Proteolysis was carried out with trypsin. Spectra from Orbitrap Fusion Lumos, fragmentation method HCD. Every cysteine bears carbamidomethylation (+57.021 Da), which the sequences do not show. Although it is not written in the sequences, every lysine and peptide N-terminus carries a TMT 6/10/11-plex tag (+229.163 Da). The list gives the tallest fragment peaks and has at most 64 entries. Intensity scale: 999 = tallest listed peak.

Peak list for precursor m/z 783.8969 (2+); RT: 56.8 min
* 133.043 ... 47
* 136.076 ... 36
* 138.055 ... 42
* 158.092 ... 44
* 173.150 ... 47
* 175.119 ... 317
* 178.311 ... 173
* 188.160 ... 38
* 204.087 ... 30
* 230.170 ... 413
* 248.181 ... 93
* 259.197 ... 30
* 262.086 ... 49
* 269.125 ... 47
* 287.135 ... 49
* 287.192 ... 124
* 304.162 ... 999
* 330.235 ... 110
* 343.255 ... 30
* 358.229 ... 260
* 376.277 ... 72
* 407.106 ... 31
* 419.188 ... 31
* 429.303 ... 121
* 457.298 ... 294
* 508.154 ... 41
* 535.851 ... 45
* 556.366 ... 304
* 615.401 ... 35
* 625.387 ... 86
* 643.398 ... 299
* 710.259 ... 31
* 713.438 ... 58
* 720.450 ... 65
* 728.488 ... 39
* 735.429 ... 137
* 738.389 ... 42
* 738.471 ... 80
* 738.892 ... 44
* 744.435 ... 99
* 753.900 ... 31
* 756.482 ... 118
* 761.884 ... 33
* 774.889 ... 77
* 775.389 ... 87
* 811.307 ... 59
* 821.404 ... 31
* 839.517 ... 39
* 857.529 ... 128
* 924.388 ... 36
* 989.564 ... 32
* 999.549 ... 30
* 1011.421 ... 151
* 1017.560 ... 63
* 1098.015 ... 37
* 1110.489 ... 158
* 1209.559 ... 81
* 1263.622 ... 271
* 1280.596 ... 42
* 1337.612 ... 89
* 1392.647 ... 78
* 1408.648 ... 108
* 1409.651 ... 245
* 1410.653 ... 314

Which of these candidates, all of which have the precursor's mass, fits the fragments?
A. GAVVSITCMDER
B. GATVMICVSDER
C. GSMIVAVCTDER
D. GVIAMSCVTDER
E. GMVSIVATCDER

A, which is GAVVSITCMDER. Matched b and y ion counts: 19 for A, 9 for B, 7 for C, 7 for D and 7 for E.

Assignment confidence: 99%
Labelled peaks: Imm-C(cam) = 133.043, y1-NH3 = 158.092, y1 = 175.119, whole tag = 230.170, a1 = 259.197, int(TC) = 262.086, y2-NH3 = 287.135, b1 = 287.192, y2 = 304.162, a2 = 330.235, b2 = 358.229, int(CMD) = 407.106, y3 = 419.188, a3 = 429.303, b3 = 457.298, int(TCMD) = 508.154, b4 = 556.366, a5 = 615.401, b5-H2O = 625.387, b5 = 643.398, y5 = 710.259, a6 = 728.488, b6-H2O = 738.471, b6 = 756.482, prec-H2O++ = 774.889, prec-H2O++ iso1 = 775.389, y6 = 811.307, b7-H2O = 839.517, b7 = 857.529, y7 = 924.388, a8 = 989.564, b8-H2O = 999.549, y8 = 1011.421, b8 = 1017.560, y9 = 1110.489, y10 = 1209.559, b10 = 1263.622, y11 = 1280.596